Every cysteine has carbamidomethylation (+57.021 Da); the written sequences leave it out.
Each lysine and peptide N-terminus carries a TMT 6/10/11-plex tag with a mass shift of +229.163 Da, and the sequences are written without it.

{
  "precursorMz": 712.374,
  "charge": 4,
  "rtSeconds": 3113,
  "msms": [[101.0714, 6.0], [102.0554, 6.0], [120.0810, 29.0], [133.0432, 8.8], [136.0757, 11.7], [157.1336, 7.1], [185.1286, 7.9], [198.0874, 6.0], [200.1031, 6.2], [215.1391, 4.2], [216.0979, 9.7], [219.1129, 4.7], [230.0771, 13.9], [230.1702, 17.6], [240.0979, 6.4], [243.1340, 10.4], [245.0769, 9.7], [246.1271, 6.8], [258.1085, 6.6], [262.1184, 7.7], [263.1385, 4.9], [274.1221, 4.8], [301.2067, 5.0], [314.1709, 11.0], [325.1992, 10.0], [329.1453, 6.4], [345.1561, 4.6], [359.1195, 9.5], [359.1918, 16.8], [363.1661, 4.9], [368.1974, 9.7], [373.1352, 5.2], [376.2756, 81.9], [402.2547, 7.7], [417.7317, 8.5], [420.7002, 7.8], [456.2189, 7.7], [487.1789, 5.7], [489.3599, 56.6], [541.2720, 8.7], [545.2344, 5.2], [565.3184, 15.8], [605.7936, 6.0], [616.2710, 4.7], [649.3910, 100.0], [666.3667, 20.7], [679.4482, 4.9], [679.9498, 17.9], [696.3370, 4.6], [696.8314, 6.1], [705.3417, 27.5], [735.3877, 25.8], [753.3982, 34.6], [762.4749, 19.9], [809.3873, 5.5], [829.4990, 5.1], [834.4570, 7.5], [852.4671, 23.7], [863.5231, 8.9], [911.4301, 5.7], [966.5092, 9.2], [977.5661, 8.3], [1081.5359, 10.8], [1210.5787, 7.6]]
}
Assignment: ATYTSVNDEQAIEAFNTLCLK 99%
Modifications: only the fixed ones | Matched intensity: 81% | Backbone bonds with an ion: 15 of 20 | Protein: Tryptophan synthase beta chain (trpB, A0ABX6NHZ3) | Taxon: Oceanidesulfovibrio marinus | Neutral mass: 2845.467 Da | Order not fixed by the main ion series: Q10-F15
Peak assignments: y(3) 649.3910, y(1) 376.2756, y(2) 489.3599, b(5) 753.3982, immonium F 120.0810, b(5)-H2O 735.3877, b(6) 852.4671, b(4) 666.3667, y(4) 762.4749, whole tag 230.1702, b(3) 565.3184, internal-ND 230.0771, immonium Y 136.0757, internal-AIE 314.1709, b(8) 1081.5359, internal-IE 243.1340, y(3)++ 325.1992, internal-DE 245.0769, internal-NT 216.0979, internal-NDE 359.1195, b(7) 966.5092, y(5) 863.5231, immonium C(cam) 133.0432, y(6) 977.5661, internal-AI 185.1286, b(2) 402.2547, internal-FN 262.1184, b(9) 1210.5787, b(6)-H2O 834.4570, internal-AI-CO 157.1336, internal-LC-CO 246.1271, internal-EQ 258.1085, internal-EQ-H2O 240.0979, internal-VND 329.1453, internal-QA 200.1031, immonium Q 101.0714, immonium E 102.0554, internal-NT-H2O 198.0874, internal-NDEQ 487.1789, internal-DEQ 373.1352, b(1) 301.2067, internal-FNT 363.1661, internal-LC 274.1221, internal-AF 219.1129, internal-FNT-H2O 345.1561, internal-TL 215.1391

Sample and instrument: Source organism: Oceanidesulfovibrio marinus. The sample: run type: fraction series; strain: CS1; material: cells. For digestion, trypsin was used. Instrument = Q Exactive Plus; fragmentation = HCD.